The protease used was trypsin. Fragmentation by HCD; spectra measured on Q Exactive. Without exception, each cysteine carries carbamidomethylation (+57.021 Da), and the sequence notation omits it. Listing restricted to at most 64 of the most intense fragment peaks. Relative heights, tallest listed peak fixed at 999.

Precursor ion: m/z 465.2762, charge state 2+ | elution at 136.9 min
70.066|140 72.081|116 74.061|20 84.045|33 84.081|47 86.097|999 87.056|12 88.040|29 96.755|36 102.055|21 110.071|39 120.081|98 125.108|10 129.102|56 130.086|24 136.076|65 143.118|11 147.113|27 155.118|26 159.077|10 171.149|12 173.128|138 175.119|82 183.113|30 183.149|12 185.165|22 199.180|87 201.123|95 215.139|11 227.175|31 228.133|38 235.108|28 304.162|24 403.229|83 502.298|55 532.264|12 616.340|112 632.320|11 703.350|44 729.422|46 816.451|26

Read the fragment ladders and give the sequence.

Precursor m/z = 465.2762, charge = 2+, neutral mass = 928.538 Da.

From the C-terminus, the y series, with water plus one proton (19.018) as its origin:
y1 175.119: +156.101 = R
y2 304.162: +129.043 = E
y3 403.229: +99.067 = V
y4 502.298: +99.069 = V
y5 616.340: +114.042 = N
y6 729.422: +113.082 = L/I
y7 816.451: +87.029 = S
From the last y ion to the whole peptide (MH+): 113.09 = L/I

Sequence matched: LSLNVVER (theoretical mass 928.534 Da). The ladders do not distinguish L from I.

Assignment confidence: almost certain
Fragment annotation:
72.081 → V immonium
84.045 → E-H2O immonium
86.097 → L/I immonium
87.056 → N immonium
102.055 → E immonium
173.128 → a2+
175.119 → y1+
183.113 → b2-H2O+
201.123 → b2+
228.133 → int LN
304.162 → y2+
403.229 → y3+
502.298 → y4+
616.340 → y5+
729.422 → y6+
816.451 → y7+